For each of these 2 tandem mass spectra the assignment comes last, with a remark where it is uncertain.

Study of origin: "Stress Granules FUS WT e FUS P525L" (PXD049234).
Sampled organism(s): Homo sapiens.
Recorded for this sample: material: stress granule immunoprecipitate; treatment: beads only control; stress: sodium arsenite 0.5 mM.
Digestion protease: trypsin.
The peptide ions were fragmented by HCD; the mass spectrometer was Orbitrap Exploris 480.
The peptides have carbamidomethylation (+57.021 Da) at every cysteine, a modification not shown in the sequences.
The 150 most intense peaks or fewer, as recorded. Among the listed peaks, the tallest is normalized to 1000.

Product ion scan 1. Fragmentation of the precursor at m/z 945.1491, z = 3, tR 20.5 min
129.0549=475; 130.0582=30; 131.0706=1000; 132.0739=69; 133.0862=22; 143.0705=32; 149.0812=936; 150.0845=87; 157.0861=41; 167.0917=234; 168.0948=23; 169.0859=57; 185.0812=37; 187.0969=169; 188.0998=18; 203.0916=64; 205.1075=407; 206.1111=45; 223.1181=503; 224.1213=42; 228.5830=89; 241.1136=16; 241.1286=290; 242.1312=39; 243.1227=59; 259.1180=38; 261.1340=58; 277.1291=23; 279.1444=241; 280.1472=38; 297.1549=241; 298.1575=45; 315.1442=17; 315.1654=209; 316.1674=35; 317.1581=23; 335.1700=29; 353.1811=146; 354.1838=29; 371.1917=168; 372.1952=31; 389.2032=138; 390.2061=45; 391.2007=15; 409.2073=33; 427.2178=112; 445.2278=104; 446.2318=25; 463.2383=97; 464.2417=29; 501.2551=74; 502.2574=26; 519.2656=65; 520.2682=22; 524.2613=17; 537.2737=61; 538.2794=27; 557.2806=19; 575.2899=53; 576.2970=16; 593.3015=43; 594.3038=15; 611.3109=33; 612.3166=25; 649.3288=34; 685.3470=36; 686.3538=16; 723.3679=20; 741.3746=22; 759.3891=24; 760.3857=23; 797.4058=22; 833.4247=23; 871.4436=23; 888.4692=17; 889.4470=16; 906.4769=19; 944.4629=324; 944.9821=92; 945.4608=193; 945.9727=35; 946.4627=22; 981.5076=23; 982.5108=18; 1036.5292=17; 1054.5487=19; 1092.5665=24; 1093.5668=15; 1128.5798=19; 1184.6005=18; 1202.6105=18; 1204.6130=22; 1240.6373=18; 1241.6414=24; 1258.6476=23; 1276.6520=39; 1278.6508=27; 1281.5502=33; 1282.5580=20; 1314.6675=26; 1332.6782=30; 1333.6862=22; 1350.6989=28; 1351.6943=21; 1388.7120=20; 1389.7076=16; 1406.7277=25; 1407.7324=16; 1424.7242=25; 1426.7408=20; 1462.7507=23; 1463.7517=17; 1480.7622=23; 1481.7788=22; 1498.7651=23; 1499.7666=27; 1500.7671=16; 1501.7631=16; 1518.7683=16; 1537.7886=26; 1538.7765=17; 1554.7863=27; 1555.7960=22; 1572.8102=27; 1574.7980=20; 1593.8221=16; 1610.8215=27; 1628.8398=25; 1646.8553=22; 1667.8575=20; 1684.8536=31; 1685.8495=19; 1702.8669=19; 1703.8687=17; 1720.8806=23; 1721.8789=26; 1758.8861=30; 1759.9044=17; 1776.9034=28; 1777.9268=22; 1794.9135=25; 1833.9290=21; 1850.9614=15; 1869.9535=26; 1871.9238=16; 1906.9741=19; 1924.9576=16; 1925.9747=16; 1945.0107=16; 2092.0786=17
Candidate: QAPGKALEWVSAIYRGGTTYYADSVK isolated at M+2
Confidence in the match: 60%
Runners-up: none found
Precursor neutral mass: 2832.425 Da (M+2 peak)
Fragment annotation: 279.1444 = b3-H2O | 280.1472 = b3-H2O iso1 | 297.1549 = b3 | 298.1575 = b3 iso1 | 389.2032 = b8-H2O^2+ | 501.2551 = y5-H2O | 502.2574 = y5-H2O iso1 | 519.2656 = y5 | 520.2682 = y5 iso1 | 524.2613 = y9^2+ | 575.2899 = b11-H2O^2+ | 611.3109 = b12-NH3^2+ | 797.4058 = y14^2+ | 981.5076 = b9 | 982.5108 = b9 iso1 | 1241.6414 = b23-NH3^2+ | 1462.7507 = y13-H2O | 1463.7517 = y13-H2O iso1 | 1480.7622 = y13 | 1481.7788 = y13 iso1 | 1593.8221 = y14 | 1646.8553 = y15-H2O | 1833.9290 = y17-NH3 | 1850.9614 = y17

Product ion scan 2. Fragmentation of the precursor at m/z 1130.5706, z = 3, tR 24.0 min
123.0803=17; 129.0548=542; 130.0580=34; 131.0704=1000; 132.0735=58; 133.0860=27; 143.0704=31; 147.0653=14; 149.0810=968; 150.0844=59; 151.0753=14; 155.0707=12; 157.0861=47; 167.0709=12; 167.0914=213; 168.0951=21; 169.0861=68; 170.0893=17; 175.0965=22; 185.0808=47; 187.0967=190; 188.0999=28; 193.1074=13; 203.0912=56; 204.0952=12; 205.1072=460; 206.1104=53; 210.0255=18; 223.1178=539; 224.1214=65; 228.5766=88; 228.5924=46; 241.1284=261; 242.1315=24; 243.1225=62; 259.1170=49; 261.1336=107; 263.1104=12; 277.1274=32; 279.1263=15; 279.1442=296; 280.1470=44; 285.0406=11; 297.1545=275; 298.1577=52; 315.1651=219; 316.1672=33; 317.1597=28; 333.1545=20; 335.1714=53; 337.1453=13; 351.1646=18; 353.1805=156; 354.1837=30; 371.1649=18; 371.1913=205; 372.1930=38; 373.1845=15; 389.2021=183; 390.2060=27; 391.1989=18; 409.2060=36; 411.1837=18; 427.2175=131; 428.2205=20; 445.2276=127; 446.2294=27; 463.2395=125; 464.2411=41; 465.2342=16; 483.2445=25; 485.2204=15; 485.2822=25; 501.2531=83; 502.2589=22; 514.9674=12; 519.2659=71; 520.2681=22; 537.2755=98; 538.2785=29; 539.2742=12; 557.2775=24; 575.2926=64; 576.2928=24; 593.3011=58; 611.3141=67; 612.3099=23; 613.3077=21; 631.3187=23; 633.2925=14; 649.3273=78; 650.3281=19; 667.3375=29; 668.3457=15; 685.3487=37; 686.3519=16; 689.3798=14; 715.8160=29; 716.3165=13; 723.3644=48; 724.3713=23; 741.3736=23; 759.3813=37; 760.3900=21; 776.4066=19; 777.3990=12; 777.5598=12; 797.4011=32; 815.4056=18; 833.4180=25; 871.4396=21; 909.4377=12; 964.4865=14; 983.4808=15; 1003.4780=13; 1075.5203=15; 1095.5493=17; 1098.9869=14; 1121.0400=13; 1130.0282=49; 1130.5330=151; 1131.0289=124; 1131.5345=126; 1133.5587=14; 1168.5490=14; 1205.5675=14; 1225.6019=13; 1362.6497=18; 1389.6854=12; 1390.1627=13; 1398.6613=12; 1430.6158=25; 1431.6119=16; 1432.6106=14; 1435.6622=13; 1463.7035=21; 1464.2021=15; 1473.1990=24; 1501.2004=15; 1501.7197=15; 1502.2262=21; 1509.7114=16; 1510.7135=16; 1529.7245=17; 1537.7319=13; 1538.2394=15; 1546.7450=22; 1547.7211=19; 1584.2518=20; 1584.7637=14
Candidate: IQENQPENSKTLATQLNQQKMLVSEIEM[+15.9949]K isolated at M+1
Confidence in the match: 20%
Runners-up: IQENQPEN[+0.9840]SKTLATQLNQQKMLVSEIEM[+15.9949]K (confidence 10%); IQENQPENSKTLATQLNQQKM[+15.9949]LVSEIEMK isolated at M+1 (confidence 5%); IQENQPENSKTLATQLN[+0.9840]QQKMLVSEIEM[+15.9949]K (confidence 5%)
Precursor neutral mass: 3388.690 Da (M+1 peak)
Fragment annotation (best match): 203.0912 = y3-H2O^2+ | 277.1274 = y2-NH3 | 333.1545 = y5^2+ | 353.1805 = b3-H2O | 354.1837 = b3-H2O iso1 | 371.1913 = b3 | 372.1930 = b3 iso1 | 485.2204 = b4 | 519.2659 = y4-NH3 | 520.2681 = y4-NH3 iso1 | 539.2742 = y9-H2O^2+ | 612.3099 = y10^2+ | 667.3375 = y11-H2O^2+ | 797.4011 = y13^2+ | 833.4180 = y7-H2O | 909.4377 = y15-NH3^2+ | 964.4865 = y8 | 1095.5493 = y9 | 1168.5490 = b10 | 1205.5675 = y10-H2O | 1362.6497 = b24^2+ | 1435.6622 = b13-H2O | 1501.2004 = y26-NH3^2+ | 1501.7197 = y26-NH3^2+ iso1 | 1502.2262 = y26-NH3^2+ iso2 | 1509.7114 = y26^2+ | 1537.7319 = b14-NH3